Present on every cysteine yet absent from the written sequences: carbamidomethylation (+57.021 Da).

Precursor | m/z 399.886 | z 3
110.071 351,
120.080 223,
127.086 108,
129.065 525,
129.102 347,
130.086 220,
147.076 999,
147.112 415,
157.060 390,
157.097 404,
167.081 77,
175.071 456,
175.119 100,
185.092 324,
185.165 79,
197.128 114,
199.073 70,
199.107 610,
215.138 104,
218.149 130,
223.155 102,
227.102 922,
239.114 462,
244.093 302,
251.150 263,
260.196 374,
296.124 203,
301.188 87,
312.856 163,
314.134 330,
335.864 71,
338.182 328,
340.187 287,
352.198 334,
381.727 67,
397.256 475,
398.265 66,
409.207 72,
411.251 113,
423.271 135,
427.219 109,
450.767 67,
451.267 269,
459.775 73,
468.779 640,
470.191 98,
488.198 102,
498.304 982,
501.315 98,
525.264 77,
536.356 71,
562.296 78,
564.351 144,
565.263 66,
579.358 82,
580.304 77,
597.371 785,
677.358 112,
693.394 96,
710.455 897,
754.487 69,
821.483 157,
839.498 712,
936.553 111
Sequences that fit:
#1 SSSPELVTHLK | 99%
Mods: none | Calculated monoisotopic mass: 1196.6401 Da | Intensity explained: 84% | Bonds covered: 9 of 10 | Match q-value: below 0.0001 | Precursor neutral mass: 1196.636 Da | Residues whose order the peaks leave open: none
Assignments: 110.071 imm. H, 129.102 y1-H2O, 130.086 y1-NH3, 147.076 a2, 147.112 y1, 157.060 b2-H2O, 157.097 int(SP-CO), 167.081 int(SP-H2O), 175.071 b2, 185.092 int(SP), 199.107 int(PE-CO), 223.155 int(HL-CO), 227.102 int(PE), 239.114 int(TH), 244.093 b3-H2O, 251.150 int(HL), 260.196 y2, 296.124 int(SPE-H2O), 312.856 y8 3+, 314.134 int(SPE), 338.182 int(VTH), 340.187 int(PEL), 352.198 int(THL), 397.256 y3, 411.251 y7-H2O 2+, 427.219 int(SPEL), 451.267 int(LVTH), 459.775 y8-H2O 2+, 468.779 y8 2+, 470.191 b5-H2O, 488.198 b5, 498.304 y4, 579.358 y5-H2O, 597.371 y5, 677.358 int(PELVTH), 710.455 y6, 821.483 y7-H2O, 839.498 y7, 936.553 y8

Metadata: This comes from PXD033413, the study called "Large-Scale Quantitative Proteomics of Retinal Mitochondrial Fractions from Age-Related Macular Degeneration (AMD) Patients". The sample comes from Homo sapiens. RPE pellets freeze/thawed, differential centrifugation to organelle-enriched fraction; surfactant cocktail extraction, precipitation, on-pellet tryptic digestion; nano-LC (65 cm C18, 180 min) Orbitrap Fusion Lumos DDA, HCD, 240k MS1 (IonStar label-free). The sample: material: retinal pigment epithelium, organelle-enriched fraction; clinical group: no AMD (Minnesota Grading System stage 1). The proteins underwent trypsin digestion. The instrument in this experiment was Orbitrap Fusion Lumos.